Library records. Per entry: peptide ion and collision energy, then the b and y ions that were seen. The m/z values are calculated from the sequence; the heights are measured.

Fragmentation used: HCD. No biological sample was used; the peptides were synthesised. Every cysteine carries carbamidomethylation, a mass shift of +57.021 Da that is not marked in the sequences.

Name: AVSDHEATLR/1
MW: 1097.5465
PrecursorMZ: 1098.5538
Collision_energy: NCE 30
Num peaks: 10
175.119 100 y1
389.251 33 y3
460.288 194 y4
510.231 81 b5
589.330 36 y5
639.273 193 b6
710.310 131 b7
726.389 999 y6
811.358 84 b8
924.442 95 b9

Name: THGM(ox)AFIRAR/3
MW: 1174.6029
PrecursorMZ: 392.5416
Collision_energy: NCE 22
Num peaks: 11
175.119 19 y1
222.089 62 b4^2+
239.114 283 b2
246.156 4 y2
296.135 12 b3
367.227 11 y6^2+
440.745 23 y7^2+
469.255 999 y8^2+
514.208 5 b5
537.785 58 y9^2+
661.276 5 b6

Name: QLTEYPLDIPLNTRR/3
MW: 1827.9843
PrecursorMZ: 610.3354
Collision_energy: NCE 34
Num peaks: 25
175.119 128 y1
242.150 85 b2
330.201 5 y5^2+
331.220 8 y2
343.198 22 b3
378.727 205 y6^2+
432.268 10 y3
435.269 924 y7^2+
472.240 7 b4
492.783 102 y8^2+
546.311 20 y4
549.325 83 y9^2+
597.851 999 y10^2+
635.304 5 b5
659.395 12 y5
679.383 463 y11^2+
732.356 6 b6
743.904 156 y12^2+
756.448 143 y6
794.428 508 y13^2+
850.970 43 y14^2+
869.532 70 y7
984.559 25 y8
1097.643 8 y9
1194.695 25 y10

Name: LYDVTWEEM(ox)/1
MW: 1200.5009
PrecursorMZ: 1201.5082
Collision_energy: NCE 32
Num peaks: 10
166.053 358 y1
277.155 189 b2
295.096 410 y2
392.182 999 b3
424.138 122 y3
491.250 64 b4
592.298 181 b5
610.218 346 y4
711.265 104 y5
778.377 56 b6

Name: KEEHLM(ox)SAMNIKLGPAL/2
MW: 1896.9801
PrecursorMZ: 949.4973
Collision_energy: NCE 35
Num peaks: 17
300.192 999 y3
357.213 564 y4
387.187 163 b3
470.297 175 y5
524.246 589 b4
537.241 102 b9^2+
594.263 423 b10^2+
598.392 508 y6
637.330 660 b5
650.805 98 b11^2+
771.394 271 b13^2+
784.366 153 b6
942.435 112 b8
1073.475 87 b9
1114.629 113 y11
1187.518 297 b10
1300.602 154 b11

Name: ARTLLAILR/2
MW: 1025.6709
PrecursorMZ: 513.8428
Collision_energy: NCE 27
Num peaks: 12
175.119 972 y1
228.146 297 b2
288.203 77 y2
401.287 84 y3
472.324 160 y4
478.324 78 y8^2+
585.408 266 y5
626.398 252 b6
698.492 277 y6
739.482 754 b7
799.540 924 y7
852.567 999 b8

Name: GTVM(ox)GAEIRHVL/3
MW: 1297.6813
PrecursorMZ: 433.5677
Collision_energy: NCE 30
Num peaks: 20
132.102 275 y1
159.076 293 b2
231.170 214 y2
258.145 47 b3
262.669 15 y4^2+
319.211 207 y5^2+
383.732 47 y6^2+
419.251 57 y7^2+
447.761 582 y8^2+
521.279 999 y9^2+
524.330 167 y4
533.239 34 b6
534.766 17 b10^2+
570.813 278 y10^2+
584.301 42 b11^2+
637.414 199 y5
766.457 206 y6
837.494 80 y7
894.516 404 y8
1041.551 18 y9